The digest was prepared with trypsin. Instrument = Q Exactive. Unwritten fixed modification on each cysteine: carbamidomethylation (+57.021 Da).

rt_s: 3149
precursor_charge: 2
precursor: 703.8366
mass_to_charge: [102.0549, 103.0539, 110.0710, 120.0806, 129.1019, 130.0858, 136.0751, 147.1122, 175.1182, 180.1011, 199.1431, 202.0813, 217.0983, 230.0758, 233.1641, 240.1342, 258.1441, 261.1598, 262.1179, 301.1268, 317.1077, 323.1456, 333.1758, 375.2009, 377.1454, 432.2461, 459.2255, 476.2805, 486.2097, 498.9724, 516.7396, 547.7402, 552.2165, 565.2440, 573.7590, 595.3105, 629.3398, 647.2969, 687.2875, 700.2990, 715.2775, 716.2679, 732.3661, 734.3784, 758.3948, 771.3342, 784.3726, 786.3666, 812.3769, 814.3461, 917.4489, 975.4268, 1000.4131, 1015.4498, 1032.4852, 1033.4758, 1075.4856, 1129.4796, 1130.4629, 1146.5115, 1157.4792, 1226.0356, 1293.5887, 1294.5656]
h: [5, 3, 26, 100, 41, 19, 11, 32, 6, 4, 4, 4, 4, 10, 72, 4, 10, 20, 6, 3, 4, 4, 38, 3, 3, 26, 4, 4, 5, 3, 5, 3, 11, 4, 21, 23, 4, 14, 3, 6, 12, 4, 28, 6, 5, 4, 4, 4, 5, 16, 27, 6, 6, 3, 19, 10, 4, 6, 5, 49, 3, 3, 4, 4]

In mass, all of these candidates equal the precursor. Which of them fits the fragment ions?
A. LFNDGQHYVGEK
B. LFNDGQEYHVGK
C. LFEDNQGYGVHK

Option A, LFNDGQHYVGEK. Matching b and y ions: 17 for A, 12 for B and 6 for C.

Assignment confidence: almost certain, 99%
Peak identities: imm. F at 120.0806 | a(2) at 233.1641 | y(10) at 1146.5115 | y(1)-H2O at 129.1019 | y(3) at 333.1758 | y(1) at 147.1122 | y(6) at 732.3661 | y(8) at 917.4489 | imm. H at 110.0710 | y(4) at 432.2461 | y(5) at 595.3105 | y(10)++ at 573.7590 | b(2) at 261.1598 | y(1)-NH3 at 130.0858 | y(9) at 1032.4852 | y(11)++ at 647.2969 | imm. Y at 136.0751 | internal ND at 230.0758 | y(2)-H2O at 258.1441 | internal FN at 262.1179 | y(10)-NH3 at 1129.4796 | b(8) at 975.4268 | y(9)++ at 516.7396 | internal GQHY at 486.2097 | b(7) at 812.3769 | imm. E at 102.0549 | y(8)++ at 459.2255 | internal GQH at 323.1456 | internal ND-CO at 202.0813 | a(7) at 784.3726 | y(10)-NH3++ at 565.2440 | y(11) at 1293.5887 | internal HY at 301.1268 | y(9)-NH3 at 1015.4498 | b(3) at 375.2009 | internal FND at 377.1454